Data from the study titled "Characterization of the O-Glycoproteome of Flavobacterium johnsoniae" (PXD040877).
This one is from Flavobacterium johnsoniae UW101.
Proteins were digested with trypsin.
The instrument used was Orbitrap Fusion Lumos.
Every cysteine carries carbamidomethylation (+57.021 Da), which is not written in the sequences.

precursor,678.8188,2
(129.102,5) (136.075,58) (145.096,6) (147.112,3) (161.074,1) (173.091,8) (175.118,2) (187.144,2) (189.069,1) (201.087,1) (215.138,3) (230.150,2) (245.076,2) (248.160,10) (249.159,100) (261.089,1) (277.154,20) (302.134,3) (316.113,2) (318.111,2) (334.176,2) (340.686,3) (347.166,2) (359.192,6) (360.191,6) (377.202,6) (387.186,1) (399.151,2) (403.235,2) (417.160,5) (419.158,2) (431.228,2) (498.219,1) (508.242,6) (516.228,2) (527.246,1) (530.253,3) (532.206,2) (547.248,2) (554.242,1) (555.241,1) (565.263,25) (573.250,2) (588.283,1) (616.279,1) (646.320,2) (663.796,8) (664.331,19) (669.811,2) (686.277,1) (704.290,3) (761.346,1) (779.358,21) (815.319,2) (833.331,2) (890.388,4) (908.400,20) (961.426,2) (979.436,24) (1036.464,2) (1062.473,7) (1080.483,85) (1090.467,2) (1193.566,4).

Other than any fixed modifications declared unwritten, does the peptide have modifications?
No, nothing to report.

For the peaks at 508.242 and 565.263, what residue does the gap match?
Observed difference: 57.021. Matching residue: glycine (G). Residue mass: 57.021.

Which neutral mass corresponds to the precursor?
Mass (neutral) 1355.623 Da, computed as (m/z − 1.00728) × 2.

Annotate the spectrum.
y1-H2O 129.102
immonium Y 136.075
int TA-CO 145.096
y1 147.112
int GM-CO 161.074
int TA 173.091
int IT-CO 187.144
int GM 189.069
int AE 201.087
int IT 215.138
y2-H2O 230.150
int ED 245.076
y2 248.160
a2 249.159
int ME 261.089
b2 277.154
int TAE 302.134
int AED 316.113
int GME 318.111
y3-H2O 359.192
b3-H2O 360.191
y3 377.202
int TAED 417.160
int GMET 419.158
b4-H2O 431.228
y4 508.242
y5-H2O 547.248
y5 565.263
y11-H2O 2+ 588.283
y6-H2O 646.320
y6 664.331
prec-H2O 2+ 669.811
y7-H2O 761.346
y7 779.358
y8-H2O 890.388
y8 908.400
y9-H2O 961.426
y9 979.436
y10-H2O 1062.473
y10 1080.483
y11 1193.566

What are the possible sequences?
YITAEDVGMETK
Conf.: near certain, 99%